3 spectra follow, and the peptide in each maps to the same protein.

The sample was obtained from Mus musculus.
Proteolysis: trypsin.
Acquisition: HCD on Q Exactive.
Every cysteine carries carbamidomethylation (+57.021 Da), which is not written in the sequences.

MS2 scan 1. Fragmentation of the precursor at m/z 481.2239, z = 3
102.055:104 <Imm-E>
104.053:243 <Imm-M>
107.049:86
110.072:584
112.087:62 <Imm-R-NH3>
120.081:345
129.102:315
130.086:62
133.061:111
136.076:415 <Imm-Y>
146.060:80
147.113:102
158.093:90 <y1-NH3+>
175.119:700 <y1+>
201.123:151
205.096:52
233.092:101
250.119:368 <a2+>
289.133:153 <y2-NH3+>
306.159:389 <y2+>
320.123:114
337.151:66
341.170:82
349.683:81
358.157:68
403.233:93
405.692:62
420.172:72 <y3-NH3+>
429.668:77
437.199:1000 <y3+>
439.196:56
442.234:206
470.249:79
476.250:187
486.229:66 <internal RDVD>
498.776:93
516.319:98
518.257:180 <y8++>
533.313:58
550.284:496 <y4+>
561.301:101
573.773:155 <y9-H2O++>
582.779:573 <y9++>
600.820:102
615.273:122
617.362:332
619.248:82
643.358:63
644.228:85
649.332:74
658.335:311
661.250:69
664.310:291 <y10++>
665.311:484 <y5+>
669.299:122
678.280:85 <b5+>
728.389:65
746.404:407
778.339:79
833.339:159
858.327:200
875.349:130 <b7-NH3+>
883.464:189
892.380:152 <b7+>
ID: NYERDVDIMMR - 99%

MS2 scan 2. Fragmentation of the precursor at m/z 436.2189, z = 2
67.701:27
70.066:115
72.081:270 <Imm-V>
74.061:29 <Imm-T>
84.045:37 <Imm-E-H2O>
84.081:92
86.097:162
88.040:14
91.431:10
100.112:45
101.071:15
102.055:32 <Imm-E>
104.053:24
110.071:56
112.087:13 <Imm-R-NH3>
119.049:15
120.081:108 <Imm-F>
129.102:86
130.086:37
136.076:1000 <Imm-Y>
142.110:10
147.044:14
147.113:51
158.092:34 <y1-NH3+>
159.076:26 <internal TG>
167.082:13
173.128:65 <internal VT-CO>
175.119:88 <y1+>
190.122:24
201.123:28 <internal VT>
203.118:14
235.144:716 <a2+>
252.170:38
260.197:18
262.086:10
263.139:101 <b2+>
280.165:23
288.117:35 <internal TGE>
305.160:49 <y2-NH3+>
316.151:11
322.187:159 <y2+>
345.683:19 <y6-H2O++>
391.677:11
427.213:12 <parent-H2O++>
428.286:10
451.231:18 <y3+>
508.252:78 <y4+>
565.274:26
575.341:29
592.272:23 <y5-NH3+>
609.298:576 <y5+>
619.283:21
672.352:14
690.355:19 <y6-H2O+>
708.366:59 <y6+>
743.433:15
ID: YVTGEFR - 99%

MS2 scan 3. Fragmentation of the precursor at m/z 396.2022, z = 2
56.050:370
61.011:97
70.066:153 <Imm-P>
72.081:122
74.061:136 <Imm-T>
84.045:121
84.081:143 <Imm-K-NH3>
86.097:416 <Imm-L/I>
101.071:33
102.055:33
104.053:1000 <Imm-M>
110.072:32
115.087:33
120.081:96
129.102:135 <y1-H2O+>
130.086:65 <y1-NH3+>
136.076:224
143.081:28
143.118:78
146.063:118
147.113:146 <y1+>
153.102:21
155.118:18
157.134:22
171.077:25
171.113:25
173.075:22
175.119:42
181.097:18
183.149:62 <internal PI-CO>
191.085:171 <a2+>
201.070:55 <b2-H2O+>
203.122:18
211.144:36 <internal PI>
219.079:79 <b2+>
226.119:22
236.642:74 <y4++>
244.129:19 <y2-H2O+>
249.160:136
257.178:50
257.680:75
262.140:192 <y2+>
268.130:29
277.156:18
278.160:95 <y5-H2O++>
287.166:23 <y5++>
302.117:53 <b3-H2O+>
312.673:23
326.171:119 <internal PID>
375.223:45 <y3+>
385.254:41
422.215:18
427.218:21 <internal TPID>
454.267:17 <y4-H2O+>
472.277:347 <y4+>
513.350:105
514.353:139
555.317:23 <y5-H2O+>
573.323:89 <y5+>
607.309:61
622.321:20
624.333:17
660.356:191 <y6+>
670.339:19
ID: MSTPIDK - 99%

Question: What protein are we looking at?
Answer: Serine/threonine-protein kinase RIO1 (Riok1, Q922Q2).

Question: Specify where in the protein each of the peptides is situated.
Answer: MSTPIDK (104-110), YVTGEFR (222-228), NYERDVDIMMR (438-448).

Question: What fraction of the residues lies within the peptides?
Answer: They cover 4% of the protein, 25 of its 567 residues.